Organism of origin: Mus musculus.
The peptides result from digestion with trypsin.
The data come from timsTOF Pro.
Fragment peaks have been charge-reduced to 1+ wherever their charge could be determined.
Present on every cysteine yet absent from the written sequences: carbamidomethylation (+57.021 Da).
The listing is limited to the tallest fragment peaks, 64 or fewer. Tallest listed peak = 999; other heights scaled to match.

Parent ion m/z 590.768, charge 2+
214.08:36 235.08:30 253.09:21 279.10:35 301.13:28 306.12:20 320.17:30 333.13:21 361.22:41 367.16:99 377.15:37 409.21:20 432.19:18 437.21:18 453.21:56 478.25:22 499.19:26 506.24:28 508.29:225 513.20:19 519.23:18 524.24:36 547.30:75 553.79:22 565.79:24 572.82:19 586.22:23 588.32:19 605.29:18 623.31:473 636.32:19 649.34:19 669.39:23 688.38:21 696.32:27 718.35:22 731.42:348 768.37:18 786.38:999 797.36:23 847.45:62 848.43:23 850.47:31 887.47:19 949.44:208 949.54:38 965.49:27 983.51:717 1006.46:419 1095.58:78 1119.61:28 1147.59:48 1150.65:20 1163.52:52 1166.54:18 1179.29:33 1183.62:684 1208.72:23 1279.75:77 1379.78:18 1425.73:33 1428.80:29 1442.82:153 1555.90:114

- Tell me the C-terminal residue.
  R = arginine.

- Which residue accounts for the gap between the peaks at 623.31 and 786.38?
  They sit 163.07 apart, and that matches tyrosine (Y) (residue mass 163.06).

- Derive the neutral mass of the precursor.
  1179.521 Da; that is (m/z − 1.00728) times 2.

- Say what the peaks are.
  361.22 = y3 +SVR; 508.29 = y4 +F; 623.31 = y5 +D; 786.38 = y6 +Y; 949.44 = y7 +Y; 1006.46 = y8 +G; 768.37 = y6-H2O; 214.08 = b3-H2O; 377.15 = b4-H2O; 279.10 = internal-YD; 499.19 = internal-GYYD; 513.20 = internal-YDFS

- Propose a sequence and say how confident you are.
  1. SSGYYDFSVR (99%)

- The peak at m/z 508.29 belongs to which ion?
  m/z 508.29 = y4; the last 4 residues (FSVR), charge 1+.

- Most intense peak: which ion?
  The m/z 786.38 peak is y6, meaning the last 6 residues (YDFSVR), charge 1+.